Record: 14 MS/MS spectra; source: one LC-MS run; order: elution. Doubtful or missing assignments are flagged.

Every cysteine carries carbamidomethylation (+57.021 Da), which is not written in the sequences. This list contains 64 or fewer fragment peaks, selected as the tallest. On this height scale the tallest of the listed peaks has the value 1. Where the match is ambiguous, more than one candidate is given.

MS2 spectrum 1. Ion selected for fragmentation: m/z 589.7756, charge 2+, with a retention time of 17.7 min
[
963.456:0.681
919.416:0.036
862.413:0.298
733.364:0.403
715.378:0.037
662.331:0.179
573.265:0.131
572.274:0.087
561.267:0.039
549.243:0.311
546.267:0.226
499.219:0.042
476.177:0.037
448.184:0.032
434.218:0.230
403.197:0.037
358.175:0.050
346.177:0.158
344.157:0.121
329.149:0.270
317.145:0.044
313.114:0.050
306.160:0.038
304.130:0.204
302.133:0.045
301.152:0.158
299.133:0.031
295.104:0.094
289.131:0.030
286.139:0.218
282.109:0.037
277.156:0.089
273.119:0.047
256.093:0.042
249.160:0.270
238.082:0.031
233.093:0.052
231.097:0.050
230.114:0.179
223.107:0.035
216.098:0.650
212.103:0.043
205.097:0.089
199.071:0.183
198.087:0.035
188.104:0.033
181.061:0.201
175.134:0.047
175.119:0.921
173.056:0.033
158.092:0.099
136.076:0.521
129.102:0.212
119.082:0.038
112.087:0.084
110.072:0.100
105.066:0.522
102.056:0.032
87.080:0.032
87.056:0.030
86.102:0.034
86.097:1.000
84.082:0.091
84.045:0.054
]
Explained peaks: 175.119 (y1 +R), 306.160 (y2 +M), 434.218 (y3 +Q), 549.243 (y4 +D), 662.331 (y5 +I), 733.364 (y6 +A), 862.413 (y7 +E), 963.456 (y8 +T), 546.267 (y9^2 +Q), 216.098 (b2 +SQ), 317.145 (b3 +T), 158.092 (y1-NH3), 289.131 (y2-NH3), 198.087 (b2-H2O), 199.071 (b2-NH3), 299.133 (b3-H2O), 499.219 (b5-H2O), 188.104 (a2), 212.103 (internal-QT-H2O), 230.114 (internal-QT), 231.097 (internal-TE), 302.133 (internal-TEA), 84.045 (E-H2O immonium), 86.097 (L/I immonium), 102.056 (E immonium), 112.087 (R-NH3 immonium)
Likeliest peptide: SQTEAIDQMR (99%)
Chemical formula: C46H79N15O19S; Mass error: -2.6 ppm; Bonds covered: 9 of 9; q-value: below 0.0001; Neutral mass: 1177.537 Da

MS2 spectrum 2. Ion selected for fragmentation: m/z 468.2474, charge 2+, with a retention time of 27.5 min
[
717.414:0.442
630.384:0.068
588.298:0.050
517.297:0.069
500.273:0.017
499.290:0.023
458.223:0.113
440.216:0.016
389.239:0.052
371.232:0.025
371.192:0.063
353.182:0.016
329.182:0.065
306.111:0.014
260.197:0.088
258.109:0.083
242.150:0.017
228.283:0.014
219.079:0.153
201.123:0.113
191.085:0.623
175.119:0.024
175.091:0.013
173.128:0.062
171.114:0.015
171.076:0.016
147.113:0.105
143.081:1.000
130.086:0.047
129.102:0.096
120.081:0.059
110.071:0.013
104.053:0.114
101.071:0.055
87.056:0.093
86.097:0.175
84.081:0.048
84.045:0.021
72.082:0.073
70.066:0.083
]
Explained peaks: 147.113 (y1 +K), 260.197 (y2 +L), 389.239 (y3 +E), 517.297 (y4 +Q), 630.384 (y5 +L), 717.414 (y6 +S), 219.079 (b2 +SM), 306.111 (b3 +S), 129.102 (y1-H2O), 130.086 (y1-NH3), 371.232 (y3-H2O), 499.290 (y4-H2O), 500.273 (y4-NH3), 191.085 (a2), 173.128 (internal-SL-CO), 201.123 (internal-SL), 242.150 (internal-LQ), 258.109 (internal-QE), 329.182 (internal-SLQ), 353.182 (internal-LQE-H2O), 371.192 (internal-LQE), 458.223 (internal-SLQE), 84.045 (E-H2O immonium), 84.081 (K-NH3 immonium), 86.097 (L/I immonium), 101.071 (Q immonium), 104.053 (M immonium)
Likeliest peptide: SMSLQELK (99%)
Chemical formula: C39H70N10O14S; Mass error: +0.9 ppm; Bonds covered: 6 of 7; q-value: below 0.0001; Neutral mass: 934.480 Da

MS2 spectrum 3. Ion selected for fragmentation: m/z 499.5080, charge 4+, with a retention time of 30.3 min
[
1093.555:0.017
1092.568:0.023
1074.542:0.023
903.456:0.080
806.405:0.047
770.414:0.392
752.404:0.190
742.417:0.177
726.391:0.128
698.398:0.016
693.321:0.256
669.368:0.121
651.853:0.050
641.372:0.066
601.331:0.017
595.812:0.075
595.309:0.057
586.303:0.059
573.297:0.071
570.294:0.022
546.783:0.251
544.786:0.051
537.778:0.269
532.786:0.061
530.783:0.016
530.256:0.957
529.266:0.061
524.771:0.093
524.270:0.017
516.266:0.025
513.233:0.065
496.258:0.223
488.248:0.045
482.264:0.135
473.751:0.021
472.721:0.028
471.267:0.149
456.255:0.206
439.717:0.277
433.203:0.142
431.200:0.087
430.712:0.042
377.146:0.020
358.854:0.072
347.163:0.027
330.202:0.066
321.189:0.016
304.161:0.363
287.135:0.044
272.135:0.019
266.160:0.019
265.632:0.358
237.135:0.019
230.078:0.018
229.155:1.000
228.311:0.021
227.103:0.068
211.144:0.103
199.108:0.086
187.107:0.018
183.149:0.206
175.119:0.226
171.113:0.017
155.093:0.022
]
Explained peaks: 175.119 (y1 +R), 304.161 (y2 +E), 433.203 (y3 +E), 530.256 (y4 +P), 265.632 (y4^2), 693.321 (y5 +Y), 347.163 (y5^2), 806.405 (y6 +L), 903.456 (y7 +P), 266.160 (b2 +HK), 439.717 (b7^2), 496.258 (b8^2 +L), 1092.568 (b9 +T), 546.783 (b9^2), 595.309 (b10^2 +P), 651.853 (b11^2 +L), 287.135 (y2-NH3), 513.233 (y4-NH3), 430.712 (b7-H2O^2), 431.200 (b7-NH3^2), 1074.542 (b9-H2O), 537.778 (b9-H2O^2), 586.303 (b10-H2O^2), 171.113 (internal-TP-CO), 183.149 (internal-PL-CO), 199.108 (internal-TP), 211.144 (internal-PL), 227.103 (internal-PE), 230.078 (internal-DN), 237.135 (internal-VH), 377.146 (internal-FDN), 595.812 (b10^2 M+1)
Likeliest peptide: HKVHFDNLTPLYPEER (99%)
Chemical formula: C91H135N25O26; Mass error: +0.9 ppm; Bonds covered: 10 of 15; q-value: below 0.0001; Neutral mass: 1994.003 Da

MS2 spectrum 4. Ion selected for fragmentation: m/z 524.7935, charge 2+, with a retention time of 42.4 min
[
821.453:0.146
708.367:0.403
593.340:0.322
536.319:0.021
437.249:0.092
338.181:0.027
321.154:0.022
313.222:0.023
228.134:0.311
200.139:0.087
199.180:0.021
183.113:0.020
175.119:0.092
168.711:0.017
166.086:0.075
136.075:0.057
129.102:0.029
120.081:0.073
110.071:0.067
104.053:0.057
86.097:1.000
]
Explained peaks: 175.119 (y1 +R), 338.181 (y2 +Y), 437.249 (y3 +V), 536.319 (y4 +V), 593.340 (y5 +G), 708.367 (y6 +D), 821.453 (y7 +L), 228.134 (b3 +GGL), 321.154 (y2-NH3), 200.139 (a3), 86.097 (L/I immonium), 136.075 (Y immonium)
Likeliest peptide: GGLLDGVVYR (99%)
Chemical formula: C47H77N13O14; Mass error: +1.1 ppm; Bonds covered: 7 of 9; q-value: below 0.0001; Neutral mass: 1047.572 Da

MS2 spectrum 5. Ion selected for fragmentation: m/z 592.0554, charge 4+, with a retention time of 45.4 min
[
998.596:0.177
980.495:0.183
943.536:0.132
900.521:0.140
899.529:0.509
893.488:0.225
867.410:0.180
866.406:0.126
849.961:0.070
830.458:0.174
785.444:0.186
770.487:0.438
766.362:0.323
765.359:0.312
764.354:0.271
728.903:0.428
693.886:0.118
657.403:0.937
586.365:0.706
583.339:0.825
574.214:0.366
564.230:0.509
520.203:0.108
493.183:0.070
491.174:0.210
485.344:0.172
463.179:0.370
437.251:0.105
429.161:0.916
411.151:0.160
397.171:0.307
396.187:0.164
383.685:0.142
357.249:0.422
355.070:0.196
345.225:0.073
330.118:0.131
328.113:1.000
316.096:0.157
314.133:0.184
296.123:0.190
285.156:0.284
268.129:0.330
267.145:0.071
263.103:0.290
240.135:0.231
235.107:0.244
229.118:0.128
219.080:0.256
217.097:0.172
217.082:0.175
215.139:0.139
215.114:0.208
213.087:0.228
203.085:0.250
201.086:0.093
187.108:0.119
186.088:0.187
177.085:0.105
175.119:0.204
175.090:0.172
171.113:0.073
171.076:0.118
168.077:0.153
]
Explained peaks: 357.249 (y3 +PLK), 485.344 (y4 +K), 830.458 (y7 +DTE), 943.536 (y8 +L), 728.903 (y13^2), 785.444 (y14^2 +L), 849.961 (y15^2 +E), 893.488 (y16^2 +S), 263.103 (b2 +FD), 867.410 (b16-H2O^2), 235.107 (a2)
Likeliest peptide: FDMSVSELAEANKLDTEKPLK (90%)
Chemical formula: C103H169N25O36S; Mass error: +1.8 ppm; Bonds covered: 9 of 20; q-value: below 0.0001; Neutral mass: 2364.192 Da

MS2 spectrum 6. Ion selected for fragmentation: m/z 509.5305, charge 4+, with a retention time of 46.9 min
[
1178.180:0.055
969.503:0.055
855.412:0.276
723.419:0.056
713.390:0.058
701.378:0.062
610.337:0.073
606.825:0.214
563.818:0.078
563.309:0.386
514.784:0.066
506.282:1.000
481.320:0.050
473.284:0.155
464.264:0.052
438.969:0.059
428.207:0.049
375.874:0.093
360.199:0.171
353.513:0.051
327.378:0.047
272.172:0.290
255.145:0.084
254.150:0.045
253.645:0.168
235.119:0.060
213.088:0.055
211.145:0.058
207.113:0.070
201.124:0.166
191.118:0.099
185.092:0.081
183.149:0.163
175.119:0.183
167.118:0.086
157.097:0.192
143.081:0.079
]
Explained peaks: 175.119 (y1 +R), 272.172 (y2 +P), 506.282 (y4 +PH), 253.645 (y4^2), 855.412 (y7 +SFD), 428.207 (y7^2), 143.081 (b2 +AA), 701.378 (b7), 255.145 (y2-NH3), 610.337 (y11-H2O^2), 157.097 (internal-GV), 183.149 (internal-PL-CO), 185.092 (internal-DP-CO), 201.124 (internal-IS), 211.145 (internal-PL), 213.088 (internal-DP), 235.119 (internal-PH)
Likeliest peptide: AALTDKTPLGVISFDPHPR (90%)
Chemical formula: C92H147N25O27; Mass error: +1.5 ppm; Bonds covered: 6 of 18; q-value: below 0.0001; Neutral mass: 2034.093 Da

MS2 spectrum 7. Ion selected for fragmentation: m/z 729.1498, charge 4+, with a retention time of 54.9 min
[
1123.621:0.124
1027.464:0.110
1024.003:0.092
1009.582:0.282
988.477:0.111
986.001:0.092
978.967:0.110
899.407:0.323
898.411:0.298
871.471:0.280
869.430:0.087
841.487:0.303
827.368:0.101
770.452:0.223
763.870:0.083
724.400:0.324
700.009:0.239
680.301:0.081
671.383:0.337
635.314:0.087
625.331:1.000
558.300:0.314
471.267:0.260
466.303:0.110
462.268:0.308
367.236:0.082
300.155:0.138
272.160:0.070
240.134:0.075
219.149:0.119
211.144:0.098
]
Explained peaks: 471.267 (y4), 558.300 (y5 +S), 671.383 (y6 +L), 770.452 (y7 +V), 841.487 (y8 +A), 1009.582 (y10 +PA), 1123.621 (y11 +N), 367.236 (b4-H2O), 466.303 (b5-H2O), 240.134 (internal-PAA), 635.314 (internal-PSDHVV)
Likeliest peptide: VALTVPSDHVVSSTGVLQNPAAVLSPAQR (90%)
Chemical formula: C127H213N37O41; Mass error: -0.6 ppm; Bonds covered: 7 of 28; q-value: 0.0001; Neutral mass: 2912.570 Da

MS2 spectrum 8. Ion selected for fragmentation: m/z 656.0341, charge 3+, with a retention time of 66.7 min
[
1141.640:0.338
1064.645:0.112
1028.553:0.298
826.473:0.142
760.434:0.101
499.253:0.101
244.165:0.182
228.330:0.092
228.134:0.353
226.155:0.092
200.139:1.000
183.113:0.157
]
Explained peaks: 244.165 (y2 +PK), 826.473 (y7), 1028.553 (y9 +MA), 1141.640 (y10 +L), 228.134 (b2 +NL), 226.155 (y2-H2O), 200.139 (a2)
Likeliest peptide: NLDGLAAAVLMASERPIPK (90%)
Chemical formula: C86H148N24O26S; Mass error: +4.4 ppm; Bonds covered: 5 of 18; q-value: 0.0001; Neutral mass: 1965.080 Da

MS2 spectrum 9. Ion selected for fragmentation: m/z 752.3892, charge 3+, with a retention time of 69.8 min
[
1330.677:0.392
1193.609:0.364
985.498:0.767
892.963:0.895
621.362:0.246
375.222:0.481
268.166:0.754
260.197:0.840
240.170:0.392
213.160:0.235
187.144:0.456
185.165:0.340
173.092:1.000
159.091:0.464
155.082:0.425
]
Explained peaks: 260.197 (y2 +IK), 375.222 (y3 +D), 621.362 (y5 +FV), 1193.609 (y10), 1330.677 (y11 +H), 985.498 (y17^2), 173.092 (b2 +AT), 155.082 (b2-H2O), 268.166 (b3-H2O), 159.091 (W immonium)
Likeliest peptide: ATLGEGPIWHGDTLWFVDIK (90%)
Chemical formula: C107H155N25O29; Mass error: +1.6 ppm; Bonds covered: 7 of 19; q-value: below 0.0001; Neutral mass: 2254.146 Da

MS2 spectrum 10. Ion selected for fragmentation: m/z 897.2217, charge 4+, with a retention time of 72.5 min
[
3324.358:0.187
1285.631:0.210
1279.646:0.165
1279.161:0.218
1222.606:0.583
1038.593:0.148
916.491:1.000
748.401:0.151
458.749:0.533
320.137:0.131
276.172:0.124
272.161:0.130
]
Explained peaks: 748.401 (y7), 916.491 (y9 +PA), 458.749 (y9^2), 1285.631 (y24^2), 272.161 (b3 +TIG), 1222.606 (b23^2), 1279.161 (b24^2 +I), 276.172 (internal-FK)
Likeliest peptide: TIGVLGVTFKPNTDDMRDAPSLDILPALQTMGAK (60%)
Neutral mass: 3584.858 Da

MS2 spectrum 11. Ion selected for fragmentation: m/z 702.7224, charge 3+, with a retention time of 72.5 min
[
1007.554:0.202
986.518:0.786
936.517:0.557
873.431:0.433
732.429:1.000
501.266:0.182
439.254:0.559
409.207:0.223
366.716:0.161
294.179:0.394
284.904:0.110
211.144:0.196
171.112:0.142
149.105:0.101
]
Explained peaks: 294.179 (y2 +FK), 409.207 (y3 +D), 732.429 (y6 +PLI), 366.716 (y6^2), 936.517 (y8 +GF), 1007.554 (y9 +A), 171.112 (b2 +GL), 873.431 (b9), 986.518 (b10 +L), 211.144 (internal-PL), 439.254 (internal-PLID)
Likeliest peptide: GLESVKDSGLLAGFPLIDFK (90%)
Chemical formula: C98H156N22O29; Mass error: +2.1 ppm; Bonds covered: 8 of 19; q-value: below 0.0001; Neutral mass: 2105.145 Da

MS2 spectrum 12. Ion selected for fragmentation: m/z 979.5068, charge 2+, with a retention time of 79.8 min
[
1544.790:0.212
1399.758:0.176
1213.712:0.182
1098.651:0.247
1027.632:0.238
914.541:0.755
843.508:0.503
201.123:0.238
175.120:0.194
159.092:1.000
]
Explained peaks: 175.120 (y1 +R), 843.508 (y8), 914.541 (y9 +A), 1027.632 (y10 +L), 1098.651 (y11 +A), 1213.712 (y12 +D), 1399.758 (y14 +DA), 201.123 (a2), 159.092 (W immonium)
Likeliest peptide: DIWGSDADALASAANLLVR (90%)
Chemical formula: C85H136N24O29; Mass error: +4.4 ppm; Bonds covered: 7 of 18; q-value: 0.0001; Neutral mass: 1956.999 Da

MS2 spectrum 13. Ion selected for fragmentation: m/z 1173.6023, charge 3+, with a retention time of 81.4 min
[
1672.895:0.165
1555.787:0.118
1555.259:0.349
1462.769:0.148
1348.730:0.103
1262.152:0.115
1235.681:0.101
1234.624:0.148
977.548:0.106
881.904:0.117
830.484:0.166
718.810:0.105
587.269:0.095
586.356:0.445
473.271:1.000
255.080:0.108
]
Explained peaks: 473.271 (y5), 586.356 (y6 +L), 830.484 (y8 +MI), 977.548 (y9 +F), 1462.769 (y13), 1672.895 (y15 +PI), 587.269 (internal-PMMNI)
Likeliest peptide: VLPTPMMNIINGGAHADNPIDIQEFMILPTGAK (60%)
Neutral mass: 3517.785 Da

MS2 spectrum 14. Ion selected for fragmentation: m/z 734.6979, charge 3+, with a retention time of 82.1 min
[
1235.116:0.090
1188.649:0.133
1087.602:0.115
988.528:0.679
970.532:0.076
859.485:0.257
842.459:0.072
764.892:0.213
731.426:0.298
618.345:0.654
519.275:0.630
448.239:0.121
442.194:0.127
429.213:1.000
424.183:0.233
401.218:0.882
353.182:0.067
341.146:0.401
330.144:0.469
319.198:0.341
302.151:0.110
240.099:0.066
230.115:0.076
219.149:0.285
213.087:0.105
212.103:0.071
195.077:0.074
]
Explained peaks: 319.198 (y3 +TAK), 448.239 (y4 +E), 519.275 (y5 +A), 618.345 (y6 +V), 731.426 (y7 +L), 859.485 (y8 +Q), 988.528 (y9 +E), 1087.602 (y10 +V), 1188.649 (y11 +T), 764.892 (y14^2 +PDQ), 330.144 (b3 +[-17.0265]-QAF), 429.213 (b4 +V), 842.459 (y8-NH3), 302.151 (a3), 401.218 (a4), 212.103 (internal-NP), 213.087 (internal-PD), 230.115 (internal-QT), 341.146 (internal-PDQ), 442.194 (internal-PDQT)
Likeliest peptide: [-17.0265]-QAFVMNPDQTVEQLVAETAK (99%)
Chemical formula: C96H152N24O33S; Mass error: +2.0 ppm; Bonds covered: 12 of 19; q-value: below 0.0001; Neutral mass: 2201.072 Da

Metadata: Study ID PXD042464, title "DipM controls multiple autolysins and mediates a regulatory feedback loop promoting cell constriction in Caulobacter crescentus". Organism of origin: Caulobacter vibrioides. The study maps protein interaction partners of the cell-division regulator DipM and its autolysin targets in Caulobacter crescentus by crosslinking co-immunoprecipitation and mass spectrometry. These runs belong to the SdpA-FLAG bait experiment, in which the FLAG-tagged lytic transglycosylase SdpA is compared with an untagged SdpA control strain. Formaldehyde-crosslinked cells grown in M2G with xylose were lysed (French press, Triton X-100), anti-FLAG magnetic bead pull-down, on-bead trypsin digestion, C18 cleanup, LC-MS/MS on Q Exactive Plus. Sample details: strain: NA1000 derivative; material: cells; extract: anti-FLAG co-immunoprecipitation after formaldehyde crosslinking. Proteins were proteolysed with trypsin. Which instrument and fragmentation? Q Exactive Plus and HCD.